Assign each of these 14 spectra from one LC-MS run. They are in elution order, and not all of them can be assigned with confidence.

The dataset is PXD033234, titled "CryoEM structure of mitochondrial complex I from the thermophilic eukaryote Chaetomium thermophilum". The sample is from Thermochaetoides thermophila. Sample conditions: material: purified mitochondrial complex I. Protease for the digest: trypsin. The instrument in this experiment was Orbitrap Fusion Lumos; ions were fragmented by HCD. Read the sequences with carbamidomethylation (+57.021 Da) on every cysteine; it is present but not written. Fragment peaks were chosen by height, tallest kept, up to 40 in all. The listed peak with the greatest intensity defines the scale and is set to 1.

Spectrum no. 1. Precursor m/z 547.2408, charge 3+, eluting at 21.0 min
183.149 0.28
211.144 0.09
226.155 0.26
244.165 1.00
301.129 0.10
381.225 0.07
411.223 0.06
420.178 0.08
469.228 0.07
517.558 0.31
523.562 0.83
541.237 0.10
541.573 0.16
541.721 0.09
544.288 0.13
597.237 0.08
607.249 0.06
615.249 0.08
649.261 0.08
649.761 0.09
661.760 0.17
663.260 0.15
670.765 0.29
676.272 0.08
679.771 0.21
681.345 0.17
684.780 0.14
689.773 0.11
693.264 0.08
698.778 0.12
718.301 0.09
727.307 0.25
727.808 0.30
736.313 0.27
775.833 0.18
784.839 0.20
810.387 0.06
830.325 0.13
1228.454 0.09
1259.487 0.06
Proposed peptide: APIEEEHEHYHPK plus an aluminium ion in place of three protons (+23.958 Da), site not determined (very likely)
Protein: NADH-ubiquinone oxidoreductase-like protein (CTHT_0016630, G0S2B3); Protein positions: 2-14
Fragment annotation:
183.149 0.28 int PI-CO
211.144 0.09 int PI
226.155 0.26 y2-H2O+
244.165 1.00 y2+
301.129 0.10 int HY
381.225 0.07 y3+
411.223 0.06 b4+
420.178 0.08 ?
469.228 0.07 ?
517.558 0.31 ?
523.562 0.83 y12+++
541.237 0.10 precursor-H2O+++
541.573 0.16 precursor-H2O+++ M+1
541.721 0.09 ?
544.288 0.13 y4+
597.237 0.08 ?
607.249 0.06 ?
615.249 0.08 y9++
649.261 0.08 ?
649.761 0.09 ?
661.760 0.17 ?
663.260 0.15 ?
670.765 0.29 y10-H2O++
676.272 0.08 ?
679.771 0.21 y10++
681.345 0.17 y5+
684.780 0.14 ?
689.773 0.11 b11-H2O++
693.264 0.08 b6+
698.778 0.12 b11++
718.301 0.09 ?
727.307 0.25 y11-H2O++
727.808 0.30 y11-H2O++ M+1
736.313 0.27 y11++
775.833 0.18 y12-H2O++
784.839 0.20 y12++
810.387 0.06 y6+
830.325 0.13 b7+
1228.454 0.09 ?
1259.487 0.06 b10+

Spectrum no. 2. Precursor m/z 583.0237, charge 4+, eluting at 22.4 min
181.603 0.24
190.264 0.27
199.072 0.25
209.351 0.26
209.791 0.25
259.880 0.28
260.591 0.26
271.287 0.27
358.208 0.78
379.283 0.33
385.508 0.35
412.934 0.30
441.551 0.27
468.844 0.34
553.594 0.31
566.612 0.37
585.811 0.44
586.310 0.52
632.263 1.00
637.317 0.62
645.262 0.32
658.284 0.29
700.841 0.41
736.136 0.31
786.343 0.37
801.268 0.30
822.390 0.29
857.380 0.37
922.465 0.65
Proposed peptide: GRSSEDPGAADDPSKEGSAGVPNK with an M+1 precursor (very likely)
Elemental formula: C93H150N30O40; Protein: AAA+ ATPase domain-containing protein (CTHT_0001250, G0RZ07); Protein positions: 88-111
Fragment annotation:
181.603 0.24 ?
190.264 0.27 ?
199.072 0.25 ?
209.351 0.26 ?
209.791 0.25 ?
259.880 0.28 ?
260.591 0.26 ?
271.287 0.27 ?
358.208 0.78 y3+
379.283 0.33 ?
385.508 0.35 ?
412.934 0.30 ?
441.551 0.27 ?
468.844 0.34 ?
553.594 0.31 ?
566.612 0.37 ?
585.811 0.44 y12++
586.310 0.52 y12++ M+1
632.263 1.00 b6+
637.317 0.62 ?
645.262 0.32 ?
658.284 0.29 ?
700.841 0.41 y14++
736.136 0.31 ?
786.343 0.37 b8+
801.268 0.30 ?
822.390 0.29 ?
857.380 0.37 b9+
922.465 0.65 ?

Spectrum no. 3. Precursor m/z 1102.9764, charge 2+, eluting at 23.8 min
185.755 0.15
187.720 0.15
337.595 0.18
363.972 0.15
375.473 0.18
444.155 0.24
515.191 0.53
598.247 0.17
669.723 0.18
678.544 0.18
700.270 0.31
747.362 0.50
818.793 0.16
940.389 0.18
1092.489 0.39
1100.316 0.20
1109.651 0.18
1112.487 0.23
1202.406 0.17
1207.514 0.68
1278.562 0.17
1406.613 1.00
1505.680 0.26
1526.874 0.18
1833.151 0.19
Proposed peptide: ANPDCAAVGAAN[+0.9840]GSNSPSNSSGAK (very likely)
Elemental formula: C85H137N29O38S; Protein: Putative phosphoinositide binding protein (CTHT_0051170, G0SDB4); Protein positions: 37-60
Fragment annotation:
185.755 0.15 ?
187.720 0.15 ?
337.595 0.18 ?
363.972 0.15 ?
375.473 0.18 ?
444.155 0.24 int PDCA
515.191 0.53 int PDCAA
598.247 0.17 ?
669.723 0.18 ?
678.544 0.18 ?
700.270 0.31 b7+
747.362 0.50 y8+
818.793 0.16 ?
940.389 0.18 ?
1092.489 0.39 y12+
1100.316 0.20 ?
1109.651 0.18 ?
1112.487 0.23 ?
1202.406 0.17 ?
1207.514 0.68 y13+
1278.562 0.17 y14+
1406.613 1.00 y16+
1505.680 0.26 y17+
1526.874 0.18 ?
1833.151 0.19 ?

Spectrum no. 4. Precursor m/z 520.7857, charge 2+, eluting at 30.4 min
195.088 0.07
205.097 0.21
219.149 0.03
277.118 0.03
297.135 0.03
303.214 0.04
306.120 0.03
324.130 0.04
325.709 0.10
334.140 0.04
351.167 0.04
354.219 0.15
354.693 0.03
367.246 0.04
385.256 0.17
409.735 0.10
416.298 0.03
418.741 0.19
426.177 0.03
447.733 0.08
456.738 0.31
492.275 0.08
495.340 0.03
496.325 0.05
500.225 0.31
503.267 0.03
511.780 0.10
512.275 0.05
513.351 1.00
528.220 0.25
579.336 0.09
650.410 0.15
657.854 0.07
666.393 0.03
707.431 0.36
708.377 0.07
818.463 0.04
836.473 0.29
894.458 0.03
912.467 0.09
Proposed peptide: GFEGHPLRK (near certain)
Elemental formula: C47H73N15O12; Protein: NADH-ubiquinone oxidoreductase 30.4 kDa subunit-like protein (CTHT_0043400, G0S8U1); Protein positions: 216-224; Specificity: one end was not made by the enzyme
Fragment annotation:
195.088 0.07 int GH
205.097 0.21 b2+
219.149 0.03 ?
277.118 0.03 int FE
297.135 0.03 ?
303.214 0.04 y2+
306.120 0.03 int EGH-H2O
324.130 0.04 int EGH
325.709 0.10 y5++
334.140 0.04 b3+
351.167 0.04 ?
354.219 0.15 y6++
354.693 0.03 ?
367.246 0.04 int PLR
385.256 0.17 ?
409.735 0.10 y7-H2O++
416.298 0.03 y3+
418.741 0.19 y7++
426.177 0.03 ?
447.733 0.08 b8++
456.738 0.31 ?
492.275 0.08 y8++
495.340 0.03 y4-H2O+
496.325 0.05 y4-NH3+
500.225 0.31 a5+
503.267 0.03 ?
511.780 0.10 precursor-H2O++
512.275 0.05 precursor-NH3++
513.351 1.00 y4+
528.220 0.25 b5+
579.336 0.09 ?
650.410 0.15 y5+
657.854 0.07 ?
666.393 0.03 ?
707.431 0.36 y6+
708.377 0.07 ?
818.463 0.04 y7-H2O+
836.473 0.29 y7+
894.458 0.03 b8+
912.467 0.09 ?

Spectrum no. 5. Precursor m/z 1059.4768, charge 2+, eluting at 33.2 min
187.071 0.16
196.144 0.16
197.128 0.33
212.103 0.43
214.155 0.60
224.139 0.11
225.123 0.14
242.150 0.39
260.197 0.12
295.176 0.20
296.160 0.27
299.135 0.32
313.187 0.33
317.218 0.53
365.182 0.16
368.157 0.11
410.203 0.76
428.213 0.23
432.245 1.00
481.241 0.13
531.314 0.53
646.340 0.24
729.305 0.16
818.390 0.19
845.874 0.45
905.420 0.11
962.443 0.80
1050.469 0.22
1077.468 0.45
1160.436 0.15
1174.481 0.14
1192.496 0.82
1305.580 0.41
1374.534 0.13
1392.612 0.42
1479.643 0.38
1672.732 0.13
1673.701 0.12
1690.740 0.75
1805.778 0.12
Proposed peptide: QLADPNSSIDDGSGDDVN[+0.9840]GLK (near certain)
Elemental formula: C85H136N24O39; Protein: serine--tRNA ligase (CTHT_0007410, G0RYP4); Protein positions: 133-153
Fragment annotation:
187.071 0.16 int AD
196.144 0.16 ?
197.128 0.33 ?
212.103 0.43 int PN
214.155 0.60 a2+
224.139 0.11 b2-H2O+
225.123 0.14 b2-NH3+
242.150 0.39 b2+
260.197 0.12 y2+
295.176 0.20 b3-H2O+
296.160 0.27 b3-NH3+
299.135 0.32 int PNS
313.187 0.33 b3+
317.218 0.53 y3+
365.182 0.16 ?
368.157 0.11 ?
410.203 0.76 b4-H2O+
428.213 0.23 b4+
432.245 1.00 y4+
481.241 0.13 ?
531.314 0.53 y5+
646.340 0.24 y6+
729.305 0.16 ?
818.390 0.19 y8+
845.874 0.45 y17++
905.420 0.11 y9+
962.443 0.80 y10+
1050.469 0.22 precursor-H2O++
1077.468 0.45 y11+
1160.436 0.15 ?
1174.481 0.14 y12-H2O+
1192.496 0.82 y12+
1305.580 0.41 y13+
1374.534 0.13 ?
1392.612 0.42 y14+
1479.643 0.38 y15+
1672.732 0.13 y17-H2O+
1673.701 0.12 y17-NH3+
1690.740 0.75 y17+
1805.778 0.12 y18+

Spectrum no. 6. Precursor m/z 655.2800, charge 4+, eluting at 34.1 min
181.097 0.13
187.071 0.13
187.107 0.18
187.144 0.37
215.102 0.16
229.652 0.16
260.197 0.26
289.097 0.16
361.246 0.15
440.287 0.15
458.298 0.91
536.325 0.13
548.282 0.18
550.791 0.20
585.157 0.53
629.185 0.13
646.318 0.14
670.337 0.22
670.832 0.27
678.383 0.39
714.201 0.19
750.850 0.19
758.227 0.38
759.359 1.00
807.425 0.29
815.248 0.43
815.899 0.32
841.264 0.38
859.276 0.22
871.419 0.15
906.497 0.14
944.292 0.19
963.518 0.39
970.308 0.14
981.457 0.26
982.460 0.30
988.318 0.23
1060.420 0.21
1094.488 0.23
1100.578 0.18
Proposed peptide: VDCTEETELCQEHGVEGYPTLK with an aluminium ion in place of three protons (+23.958 Da) (unlocalised) (very likely)
Protein: Protein disulfide-isomerase (CTHT_0067360, G0SGS2); Protein positions: 77-98
Fragment annotation:
181.097 0.13 ?
187.071 0.13 int EG
187.107 0.18 a2+
187.144 0.37 ?
215.102 0.16 b2+
229.652 0.16 y4++
260.197 0.26 y2+
289.097 0.16 int CQ
361.246 0.15 y3+
440.287 0.15 y4-H2O+
458.298 0.91 y4+
536.325 0.13 ?
548.282 0.18 ?
550.791 0.20 y10++
585.157 0.53 ?
629.185 0.13 b5+
646.318 0.14 ?
670.337 0.22 y12-H2O++
670.832 0.27 y12-NH3++
678.383 0.39 y6+
714.201 0.19 ?
750.850 0.19 y13-NH3++
758.227 0.38 b6+
759.359 1.00 y13++
807.425 0.29 y7+
815.248 0.43 ?
815.899 0.32 y14++
841.264 0.38 b7-H2O+
859.276 0.22 b7+
871.419 0.15 y15-H2O++
906.497 0.14 y8+
944.292 0.19 ?
963.518 0.39 y9+
970.308 0.14 b8-H2O+
981.457 0.26 ?
982.460 0.30 ?
988.318 0.23 b8+
1060.420 0.21 ?
1094.488 0.23 ?
1100.578 0.18 y10+

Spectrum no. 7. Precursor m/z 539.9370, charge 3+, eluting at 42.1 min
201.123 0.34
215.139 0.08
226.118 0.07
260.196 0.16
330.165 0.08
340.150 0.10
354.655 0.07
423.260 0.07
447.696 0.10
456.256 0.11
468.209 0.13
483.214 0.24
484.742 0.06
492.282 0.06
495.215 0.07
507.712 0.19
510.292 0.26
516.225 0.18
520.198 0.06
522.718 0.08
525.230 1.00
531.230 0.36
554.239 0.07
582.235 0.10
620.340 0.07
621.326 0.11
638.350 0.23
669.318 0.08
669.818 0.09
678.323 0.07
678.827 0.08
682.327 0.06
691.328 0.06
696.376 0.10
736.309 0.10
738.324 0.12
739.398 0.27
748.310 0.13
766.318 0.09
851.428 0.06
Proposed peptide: SIELDPSLTQSYIK + an aluminium ion in place of three protons (+23.958 Da) (site open) (very likely)
Protein: Mitochondrial import receptor subunit-like protein (CTHT_0062880, G0SE88); Protein positions: 361-374
Fragment annotation:
201.123 0.34 b2+
215.139 0.08 ?
226.118 0.07 ?
260.196 0.16 y2+
330.165 0.08 b3+
340.150 0.10 ?
354.655 0.07 ?
423.260 0.07 y3+
447.696 0.10 ?
456.256 0.11 ?
468.209 0.13 ?
483.214 0.24 ?
484.742 0.06 ?
492.282 0.06 y4-H2O+
495.215 0.07 ?
507.712 0.19 ?
510.292 0.26 y4+
516.225 0.18 ?
520.198 0.06 ?
522.718 0.08 ?
525.230 1.00 ?
531.230 0.36 ?
554.239 0.07 a5+
582.235 0.10 b5+
620.340 0.07 y5-H2O+
621.326 0.11 y5-NH3+
638.350 0.23 y5+
669.318 0.08 ?
669.818 0.09 ?
678.323 0.07 ?
678.827 0.08 ?
682.327 0.06 ?
691.328 0.06 ?
696.376 0.10 ?
736.309 0.10 ?
738.324 0.12 a7+
739.398 0.27 y6+
748.310 0.13 b7-H2O+
766.318 0.09 b7+
851.428 0.06 ?

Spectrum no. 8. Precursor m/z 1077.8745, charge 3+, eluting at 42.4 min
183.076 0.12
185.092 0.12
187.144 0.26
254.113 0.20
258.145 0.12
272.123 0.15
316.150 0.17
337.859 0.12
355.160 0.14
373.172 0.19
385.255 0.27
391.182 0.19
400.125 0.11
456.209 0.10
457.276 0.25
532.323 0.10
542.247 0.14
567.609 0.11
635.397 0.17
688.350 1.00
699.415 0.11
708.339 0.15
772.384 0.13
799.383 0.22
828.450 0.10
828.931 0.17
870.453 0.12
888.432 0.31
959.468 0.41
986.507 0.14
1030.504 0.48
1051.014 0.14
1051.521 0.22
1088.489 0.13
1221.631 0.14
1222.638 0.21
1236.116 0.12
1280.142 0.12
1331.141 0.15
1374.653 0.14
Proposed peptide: TLKNIEEARPFEDLTVDEVAAAEPSIDEK with an M+2 precursor (very likely)
Elemental formula: C140H225N35O52; Protein: ATP synthase subunit d, mitochondrial (CTHT_0014470, G0S1Q8); Protein positions: 120-148
Fragment annotation:
183.076 0.12 ?
185.092 0.12 int PS
187.144 0.26 a2+
254.113 0.20 int AAE-H2O
258.145 0.12 y2-H2O+
272.123 0.15 int AAE
316.150 0.17 int TVD
337.859 0.12 ?
355.160 0.14 ?
373.172 0.19 y3-H2O+
385.255 0.27 ?
391.182 0.19 y3+
400.125 0.11 ?
456.209 0.10 ?
457.276 0.25 b4+
532.323 0.10 ?
542.247 0.14 int PSIDE
567.609 0.11 ?
635.397 0.17 ?
688.350 1.00 y6+
699.415 0.11 ?
708.339 0.15 ?
772.384 0.13 b13++
799.383 0.22 y7-H2O+
828.450 0.10 b7+
828.931 0.17 b14++
870.453 0.12 b15-H2O++
888.432 0.31 y8+
959.468 0.41 y9+
986.507 0.14 b17++
1030.504 0.48 y10+
1051.014 0.14 b18++
1051.521 0.22 b18++ M+1
1088.489 0.13 ?
1221.631 0.14 ?
1222.638 0.21 ?
1236.116 0.12 ?
1280.142 0.12 ?
1331.141 0.15 ?
1374.653 0.14 ?

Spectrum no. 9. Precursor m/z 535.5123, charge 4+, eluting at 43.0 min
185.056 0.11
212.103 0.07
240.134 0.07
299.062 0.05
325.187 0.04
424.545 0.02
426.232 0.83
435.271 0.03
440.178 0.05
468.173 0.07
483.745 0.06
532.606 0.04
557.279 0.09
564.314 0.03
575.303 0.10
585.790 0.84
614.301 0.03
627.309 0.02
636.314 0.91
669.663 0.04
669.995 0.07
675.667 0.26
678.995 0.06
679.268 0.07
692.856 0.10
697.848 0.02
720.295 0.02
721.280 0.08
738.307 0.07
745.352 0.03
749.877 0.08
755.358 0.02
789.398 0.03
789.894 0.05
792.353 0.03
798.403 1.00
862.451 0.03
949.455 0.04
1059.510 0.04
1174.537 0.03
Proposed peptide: NN[+0.9840]GEKPNITGFDMREFLR (very likely); alternatively N[+0.9840]NGEKPNITGFDMREFLR (long shot)
Elemental formula: C92H143N27O30S; Protein: Uncharacterized protein (CTHT_0025810, G0S681); Protein positions: 9-26
Fragment annotation for the leading candidate:
185.056 0.11 ?
212.103 0.07 int PN
240.134 0.07 ?
299.062 0.05 ?
325.187 0.04 int PNI
424.545 0.02 y10+++
426.232 0.83 y6++
435.271 0.03 y3+
440.178 0.05 ?
468.173 0.07 ?
483.745 0.06 y7++
532.606 0.04 y13+++
557.279 0.09 y8++
564.314 0.03 y4+
575.303 0.10 y14+++
585.790 0.84 y9++
614.301 0.03 ?
627.309 0.02 y10-H2O++
636.314 0.91 y10++
669.663 0.04 ?
669.995 0.07 ?
675.667 0.26 y17+++
678.995 0.06 ?
679.268 0.07 ?
692.856 0.10 y11++
697.848 0.02 ?
720.295 0.02 ?
721.280 0.08 ?
738.307 0.07 b7-NH3+
745.352 0.03 ?
749.877 0.08 y12++
755.358 0.02 ?
789.398 0.03 y13-H2O++
789.894 0.05 y13-NH3++
792.353 0.03 ?
798.403 1.00 y13++
862.451 0.03 y14++
949.455 0.04 y7-NH3+
1059.510 0.04 ?
1174.537 0.03 ?

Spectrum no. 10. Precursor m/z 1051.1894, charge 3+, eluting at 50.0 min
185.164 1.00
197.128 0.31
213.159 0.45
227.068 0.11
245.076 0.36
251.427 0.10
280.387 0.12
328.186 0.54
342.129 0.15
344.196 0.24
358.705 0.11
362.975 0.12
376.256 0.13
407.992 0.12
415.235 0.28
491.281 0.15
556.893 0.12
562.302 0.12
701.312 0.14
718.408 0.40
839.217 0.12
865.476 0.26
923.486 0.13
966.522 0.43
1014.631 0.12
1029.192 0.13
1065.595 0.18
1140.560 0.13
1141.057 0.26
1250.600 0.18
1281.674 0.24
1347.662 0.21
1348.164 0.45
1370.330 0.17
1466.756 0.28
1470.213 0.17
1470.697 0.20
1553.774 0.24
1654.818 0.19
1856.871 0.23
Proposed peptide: VIDEPVFAFYLSDTSGQSEVTFGGIDKTK with an M+1 precursor (near certain)
Elemental formula: C143H216N32O48; Protein: Aspartic-type endopeptidase-like protein (CTHT_0016370, G0S288); Protein positions: 217-245
Fragment annotation:
185.164 1.00 a2+
197.128 0.31 int PV
213.159 0.45 b2+
227.068 0.11 int DE-H2O
245.076 0.36 int DE
251.427 0.10 ?
280.387 0.12 ?
328.186 0.54 b3+
342.129 0.15 int DEP
344.196 0.24 int PVF
358.705 0.11 ?
362.975 0.12 ?
376.256 0.13 y3+
407.992 0.12 ?
415.235 0.28 int PVFA
491.281 0.15 y4+
556.893 0.12 ?
562.302 0.12 int PVFAF
701.312 0.14 ?
718.408 0.40 y7+
839.217 0.12 ?
865.476 0.26 y8+
923.486 0.13 ?
966.522 0.43 y9+
1014.631 0.12 ?
1029.192 0.13 ?
1065.595 0.18 y10+
1140.560 0.13 y21++
1141.057 0.26 y21++ M+1
1250.600 0.18 ?
1281.674 0.24 y12+
1347.662 0.21 y25++
1348.164 0.45 y25++ M+1
1370.330 0.17 ?
1466.756 0.28 y14+
1470.213 0.17 ?
1470.697 0.20 ?
1553.774 0.24 y15+
1654.818 0.19 y16+
1856.871 0.23 y18+

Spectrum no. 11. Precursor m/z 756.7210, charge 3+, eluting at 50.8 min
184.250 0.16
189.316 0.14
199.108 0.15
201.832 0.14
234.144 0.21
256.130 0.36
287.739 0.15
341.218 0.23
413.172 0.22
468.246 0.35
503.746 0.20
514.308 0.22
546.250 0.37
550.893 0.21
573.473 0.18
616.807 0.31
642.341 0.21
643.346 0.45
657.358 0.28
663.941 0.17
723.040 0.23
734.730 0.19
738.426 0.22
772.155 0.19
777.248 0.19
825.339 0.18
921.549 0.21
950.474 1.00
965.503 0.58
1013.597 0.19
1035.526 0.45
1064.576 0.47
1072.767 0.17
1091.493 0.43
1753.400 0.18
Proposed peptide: TPGLSGAELENIVNQAAIYASK with a sodium ion in place of a proton (+21.982 Da) (unlocalised) (toss-up)
Fragment annotation:
184.250 0.16 ?
189.316 0.14 ?
199.108 0.15 b2+
201.832 0.14 ?
234.144 0.21 y2+
256.130 0.36 b3+
287.739 0.15 ?
341.218 0.23 ?
413.172 0.22 ?
468.246 0.35 y4+
503.746 0.20 ?
514.308 0.22 ?
546.250 0.37 ?
550.893 0.21 ?
573.473 0.18 ?
616.807 0.31 ?
642.341 0.21 ?
643.346 0.45 ?
657.358 0.28 ?
663.941 0.17 ?
723.040 0.23 y21+++
734.730 0.19 ?
738.426 0.22 ?
772.155 0.19 ?
777.248 0.19 ?
825.339 0.18 ?
921.549 0.21 ?
950.474 1.00 y18++
965.503 0.58 y9+
1013.597 0.19 ?
1035.526 0.45 y20++
1064.576 0.47 y10+
1072.767 0.17 ?
1091.493 0.43 b11+
1753.400 0.18 ?

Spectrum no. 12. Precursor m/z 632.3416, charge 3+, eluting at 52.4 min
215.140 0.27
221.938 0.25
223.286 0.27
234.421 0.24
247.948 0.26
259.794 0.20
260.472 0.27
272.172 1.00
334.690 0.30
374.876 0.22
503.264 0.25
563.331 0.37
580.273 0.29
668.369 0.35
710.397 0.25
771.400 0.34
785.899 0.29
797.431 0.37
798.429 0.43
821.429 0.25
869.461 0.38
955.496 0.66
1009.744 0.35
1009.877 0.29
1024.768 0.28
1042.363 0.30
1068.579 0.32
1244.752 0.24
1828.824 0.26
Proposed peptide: EIGASSAPLLSASFFIGAR with an M+1 precursor (very likely)
Elemental formula: C86H136N22O26; Protein: NADH-ubiquinone oxidoreductase (CTHT_0010950, G0S0R3); Protein positions: 28-46
Fragment annotation:
215.140 0.27 a2+
221.938 0.25 ?
223.286 0.27 ?
234.421 0.24 ?
247.948 0.26 ?
259.794 0.20 ?
260.472 0.27 ?
272.172 1.00 ?
334.690 0.30 ?
374.876 0.22 ?
503.264 0.25 ?
563.331 0.37 y5+
580.273 0.29 ?
668.369 0.35 ?
710.397 0.25 y6+
771.400 0.34 ?
785.899 0.29 ?
797.431 0.37 y7+
798.429 0.43 y7+ M+1
821.429 0.25 ?
869.461 0.38 ?
955.496 0.66 y9+
1009.744 0.35 ?
1009.877 0.29 ?
1024.768 0.28 ?
1042.363 0.30 ?
1068.579 0.32 y10+
1244.752 0.24 ?
1828.824 0.26 ?

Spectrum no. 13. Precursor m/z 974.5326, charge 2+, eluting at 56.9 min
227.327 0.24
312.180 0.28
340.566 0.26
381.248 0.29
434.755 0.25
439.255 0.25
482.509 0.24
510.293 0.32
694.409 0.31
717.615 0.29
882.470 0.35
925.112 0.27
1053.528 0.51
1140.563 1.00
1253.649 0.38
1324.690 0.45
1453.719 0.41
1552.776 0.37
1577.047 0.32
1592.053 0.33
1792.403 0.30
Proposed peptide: ALPLVEAISGDLDEVLHR with an M+1 precursor (very likely)
Elemental formula: C86H143N23O28; Protein: Dynein heavy chain, cytoplasmic (CTHT_0038920, G0S3U5); Protein positions: 413-430
Fragment annotation:
227.327 0.24 ?
312.180 0.28 y2+
340.566 0.26 ?
381.248 0.29 ?
434.755 0.25 ?
439.255 0.25 int PLVE
482.509 0.24 ?
510.293 0.32 int PLVEA
694.409 0.31 b7+
717.615 0.29 ?
882.470 0.35 ?
925.112 0.27 ?
1053.528 0.51 y9+
1140.563 1.00 y10+
1253.649 0.38 y11+
1324.690 0.45 y12+
1453.719 0.41 y13+
1552.776 0.37 y14+
1577.047 0.32 ?
1592.053 0.33 ?
1792.403 0.30 ?

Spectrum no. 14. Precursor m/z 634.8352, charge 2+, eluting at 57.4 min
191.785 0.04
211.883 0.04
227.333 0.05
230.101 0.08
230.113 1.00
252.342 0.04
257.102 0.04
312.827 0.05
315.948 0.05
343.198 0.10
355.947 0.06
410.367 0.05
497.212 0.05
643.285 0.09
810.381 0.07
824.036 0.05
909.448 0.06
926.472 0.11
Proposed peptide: GGWDNLLAVIPGG (very likely)
Elemental formula: C58H89N15O17; Protein: NADH dehydrogenase [ubiquinone] flavoprotein 1, mitochondrial (CTHT_0040970, G0SA46); Protein positions: 335-347; Specificity: one end was not made by the enzyme
Fragment annotation:
191.785 0.04 ?
211.883 0.04 ?
227.333 0.05 ?
230.101 0.08 ?
230.113 1.00 y3+
252.342 0.04 ?
257.102 0.04 ?
312.827 0.05 ?
315.948 0.05 ?
343.198 0.10 y4+
355.947 0.06 ?
410.367 0.05 ?
497.212 0.05 ?
643.285 0.09 b6+
810.381 0.07 b8-NH3+
824.036 0.05 ?
909.448 0.06 b9-NH3+
926.472 0.11 b9+